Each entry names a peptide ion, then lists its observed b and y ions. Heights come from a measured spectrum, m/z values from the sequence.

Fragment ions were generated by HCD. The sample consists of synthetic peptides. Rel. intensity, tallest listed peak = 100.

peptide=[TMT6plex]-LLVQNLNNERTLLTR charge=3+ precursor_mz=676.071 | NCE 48
175.119 Th / 95 = y1,
276.167 Th / 17 = y2,
343.254 Th / 100 = b1,
380.245 Th / 5 = y6^2+,
389.251 Th / 11 = y3,
444.767 Th / 1 = y7^2+,
456.338 Th / 100 = b2,
502.335 Th / 10 = y4,
555.407 Th / 43 = b3,
603.382 Th / 11 = y5,
683.465 Th / 17 = b4,
712.415 Th / 1 = b10^2+,
797.508 Th / 9 = b5,
842.479 Th / 1 = y14^2+,
910.592 Th / 1 = b6,
1267.721 Th / 1 = b9

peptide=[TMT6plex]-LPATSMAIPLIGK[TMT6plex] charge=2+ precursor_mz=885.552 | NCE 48
343.254 Th / 100 = b1,
376.276 Th / 23 = y1,
433.297 Th / 65 = y2,
440.307 Th / 9 = b2,
511.344 Th / 14 = b3,
546.381 Th / 32 = y3,
612.392 Th / 11 = b4,
659.465 Th / 8 = y4,
699.424 Th / 27 = b5,
756.518 Th / 48 = y5,
830.464 Th / 22 = b6,
869.602 Th / 3 = y6,
901.501 Th / 19 = b7,
1014.586 Th / 3 = b8

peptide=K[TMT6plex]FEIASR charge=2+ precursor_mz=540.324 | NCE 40
175.119 Th / 65 = y1,
262.151 Th / 7 = y2,
333.188 Th / 8 = y3,
446.272 Th / 29 = y4,
505.334 Th / 33 = b2,
575.315 Th / 7 = y5,
634.376 Th / 100 = b3,
722.383 Th / 6 = y6,
747.460 Th / 22 = b4,
818.497 Th / 15 = b5

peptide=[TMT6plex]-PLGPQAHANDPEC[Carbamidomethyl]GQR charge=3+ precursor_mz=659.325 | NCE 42
175.119 Th / 14 = y1,
303.178 Th / 2 = y2,
327.223 Th / 1 = b1,
360.199 Th / 4 = y3,
373.666 Th / 1 = y6^2+,
440.307 Th / 22 = b2,
465.772 Th / 9 = b7^2+,
497.328 Th / 60 = b3,
501.290 Th / 3 = b8^2+,
520.230 Th / 18 = y4,
558.312 Th / 1 = b9^2+,
592.249 Th / 2 = y10^2+,
594.381 Th / 2 = b4,
615.825 Th / 8 = b10^2+,
649.272 Th / 3 = y5,
722.440 Th / 41 = b5,
746.325 Th / 100 = y6,
793.477 Th / 36 = b6,
861.352 Th / 3 = y7,
975.395 Th / 6 = y8,
1046.432 Th / 9 = y9,
1183.491 Th / 2 = y10

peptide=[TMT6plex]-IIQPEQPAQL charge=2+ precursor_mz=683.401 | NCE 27
260.160 Th / 16 = y2,
331.198 Th / 2 = y3,
343.254 Th / 3 = b1,
428.250 Th / 56 = y4,
456.338 Th / 6 = b2,
556.309 Th / 3 = y5,
584.397 Th / 41 = b3,
782.404 Th / 5 = y7,
810.492 Th / 18 = b5,
938.551 Th / 100 = b6,
1106.641 Th / 18 = b8

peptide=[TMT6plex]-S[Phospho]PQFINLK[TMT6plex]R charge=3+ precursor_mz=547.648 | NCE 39
175.119 Th / 86 = y1,
266.692 Th / 3 = y2^2+,
323.234 Th / 12 = y3^2+,
380.256 Th / 10 = y4^2+,
397.169 Th / 69 = b1,
436.798 Th / 11 = y5^2+,
510.332 Th / 21 = y6^2+,
532.377 Th / 5 = y2,
574.361 Th / 11 = y7^2+,
622.280 Th / 29 = b3,
622.887 Th / 100 = y8^2+,
733.912 Th / 5 = b8^2+,
759.504 Th / 11 = y4,
769.348 Th / 12 = b4,
872.588 Th / 6 = y5,
1019.656 Th / 6 = y6,
1147.715 Th / 5 = y7

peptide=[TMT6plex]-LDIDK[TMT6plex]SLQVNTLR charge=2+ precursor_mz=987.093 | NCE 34
175.119 Th / 33 = y1,
288.203 Th / 7 = y2,
343.254 Th / 17 = b1,
389.251 Th / 5 = y3,
458.281 Th / 47 = b2,
503.294 Th / 8 = y4,
565.845 Th / 2 = b6^2+,
571.365 Th / 6 = b3,
602.362 Th / 6 = y5,
622.387 Th / 6 = b7^2+,
644.401 Th / 100 = y9^2+,
686.392 Th / 53 = b4,
701.914 Th / 5 = y10^2+,
730.421 Th / 7 = y6,
735.950 Th / 9 = b9^2+,
758.456 Th / 66 = y11^2+,
792.972 Th / 11 = b10^2+,
815.970 Th / 14 = y12^2+,
843.505 Th / 20 = y7,
900.038 Th / 15 = b12^2+,
930.537 Th / 11 = y8,
1043.650 Th / 5 = b5,
1130.682 Th / 8 = b6,
1243.766 Th / 3 = b7,
1287.795 Th / 22 = y9,
1371.825 Th / 5 = b8,
1402.822 Th / 4 = y10,
1470.893 Th / 1 = b9,
1515.906 Th / 7 = y11,
1630.932 Th / 4 = y12,
1799.068 Th / 3 = b12

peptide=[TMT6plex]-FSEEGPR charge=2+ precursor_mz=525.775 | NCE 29
175.119 Th / 16 = y1,
272.172 Th / 3 = y2,
329.193 Th / 100 = y3,
377.239 Th / 13 = b1,
458.236 Th / 50 = y4,
464.271 Th / 6 = b2,
593.313 Th / 57 = b3,
674.310 Th / 17 = y6,
722.356 Th / 96 = b4,
779.377 Th / 41 = b5,
876.430 Th / 8 = b6

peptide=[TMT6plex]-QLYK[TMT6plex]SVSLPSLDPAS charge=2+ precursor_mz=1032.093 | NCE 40
177.087 Th / 4 = y2,
274.140 Th / 39 = y3,
358.229 Th / 35 = b1,
389.167 Th / 6 = y4,
471.313 Th / 23 = b2,
632.887 Th / 100 = b7^2+,
634.376 Th / 23 = b3,
689.429 Th / 28 = b8^2+,
715.409 Th / 5 = y12^2+,
737.955 Th / 3 = b9^2+,
781.471 Th / 11 = b10^2+,
895.527 Th / 10 = b12^2+,
991.634 Th / 15 = b4,
1078.666 Th / 15 = b5,
1177.734 Th / 11 = b6,
1264.767 Th / 13 = b7,
1377.851 Th / 5 = b8

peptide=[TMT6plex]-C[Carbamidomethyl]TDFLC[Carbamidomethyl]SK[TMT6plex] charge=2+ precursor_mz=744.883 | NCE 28
376.276 Th / 17 = y1,
390.201 Th / 31 = b1,
463.308 Th / 21 = y2,
491.249 Th / 11 = b2,
606.275 Th / 100 = b3,
623.338 Th / 32 = y3,
753.344 Th / 26 = b4,
866.428 Th / 25 = b5,
883.491 Th / 68 = y5,
998.518 Th / 13 = y6,
1026.459 Th / 10 = b6,
1099.566 Th / 18 = y7,
1113.491 Th / 9 = b7

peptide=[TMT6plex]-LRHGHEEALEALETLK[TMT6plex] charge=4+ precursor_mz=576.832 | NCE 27
245.184 Th / 2 = y2^2+,
295.707 Th / 2 = y3^2+,
343.254 Th / 2 = b1,
363.531 Th / 2 = b7^3+,
376.276 Th / 72 = y1,
387.211 Th / 5 = b8^3+,
424.905 Th / 3 = b9^3+,
467.919 Th / 9 = b10^3+,
480.272 Th / 3 = b6^2+,
489.360 Th / 35 = y2,
491.598 Th / 7 = b11^3+,
537.965 Th / 2 = y12^3+,
544.794 Th / 10 = b7^2+,
580.312 Th / 28 = b8^2+,
590.407 Th / 29 = y3,
636.854 Th / 24 = b9^2+,
701.375 Th / 64 = b10^2+,
719.450 Th / 17 = y4,
736.894 Th / 100 = b11^2+,
793.436 Th / 18 = b12^2+,
832.534 Th / 2 = y5,
857.957 Th / 12 = b13^2+,
908.481 Th / 2 = b14^2+,
1159.617 Th / 1 = b8